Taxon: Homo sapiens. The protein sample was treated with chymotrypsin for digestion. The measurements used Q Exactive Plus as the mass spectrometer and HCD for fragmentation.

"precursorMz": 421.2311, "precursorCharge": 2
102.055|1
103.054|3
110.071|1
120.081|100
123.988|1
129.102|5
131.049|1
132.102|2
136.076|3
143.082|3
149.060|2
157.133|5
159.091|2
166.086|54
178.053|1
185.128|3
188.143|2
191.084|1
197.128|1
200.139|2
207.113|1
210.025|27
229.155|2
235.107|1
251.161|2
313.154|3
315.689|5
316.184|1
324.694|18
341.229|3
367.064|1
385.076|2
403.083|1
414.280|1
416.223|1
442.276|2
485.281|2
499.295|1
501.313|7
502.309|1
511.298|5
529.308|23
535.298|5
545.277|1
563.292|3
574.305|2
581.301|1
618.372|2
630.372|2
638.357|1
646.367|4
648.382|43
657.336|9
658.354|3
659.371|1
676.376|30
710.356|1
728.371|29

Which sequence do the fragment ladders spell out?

The uncharged mass of the precursor at m/z 421.2311 (2+) is 840.448 Da.

y ladder from the C-terminus, baseline water + proton = 19.018:
y1 166.086: +147.068 = F
y2 313.154: +147.068 = F
y? 657.336: +344.182 = a stretch that the mass alone does not identify
y? 728.371: +71.035 = A
Between the last y ion and the whole peptide (MH+): 113.08 = L/I

b ions, from the N-terminus, starting at a proton (1.007):
b2 185.128: +184.121 = a gap that fits A + L/I (order open)
b3 341.229: +156.101 = R
b4 442.276: +101.047 = T
b5 529.308: +87.032 = S
b6 676.376: +147.068 = F
Remaining mass between the last b ion and MH+ - H2O: 147.07 = F

Peptide matched to the spectrum: IARTSFF, computed mass 840.449 Da. The masses do not tell L from I, so that choice is not read from the ladders.

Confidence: very high, 99%
Peak identities: 120.081 -> Imm-F | 166.086 -> y1 | 648.382 -> a6 | 676.376 -> b6 | 728.371 -> y6 | 529.308 -> b5 | 657.336 -> y5 | 501.313 -> a5 | 157.133 -> a2 | 511.298 -> b5-H2O | 341.229 -> b3 | 185.128 -> b2 | 313.154 -> y2 | 442.276 -> b4 | 416.223 -> int. ARTS | 207.113 -> int. SF-CO | 710.356 -> y6-H2O | 414.280 -> a4 | 235.107 -> int. SF